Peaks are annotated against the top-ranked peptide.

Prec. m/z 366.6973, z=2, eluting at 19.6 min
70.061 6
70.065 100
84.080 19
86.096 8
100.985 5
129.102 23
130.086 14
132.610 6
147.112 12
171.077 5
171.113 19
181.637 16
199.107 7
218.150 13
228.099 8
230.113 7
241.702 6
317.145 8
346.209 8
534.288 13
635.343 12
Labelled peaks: y1 +K 147.112; y2 +A 218.150; y4 +GA 346.209; y6 +ST 534.288; y7 +T 635.343; b2 +PT 199.107; y1-H2O 129.102; y1-NH3 130.086; a2 171.113; internal-TGA 230.113; internal-STGA 317.145; immonium P 70.065; immonium K-NH3 84.080
Leading candidate: PTSTGAAK, 99%
Modified residues: none; Mass error: -1.8 ppm; Share of listed intensity explained: 81%; Bonds covered: 5 of 7; Measured neutral mass: 731.380 Da

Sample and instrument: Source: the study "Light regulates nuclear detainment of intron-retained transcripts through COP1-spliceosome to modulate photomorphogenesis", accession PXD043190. The sample under study is from Arabidopsis thaliana. The sample: genotype: DCS2 overexpression (YFP tag); treatment: immunoprecipitation bait DCS2 (YFP tag). Peptides were produced with trypsin as the protease. Mass spectrometer Orbitrap Fusion, fragmentation HCD.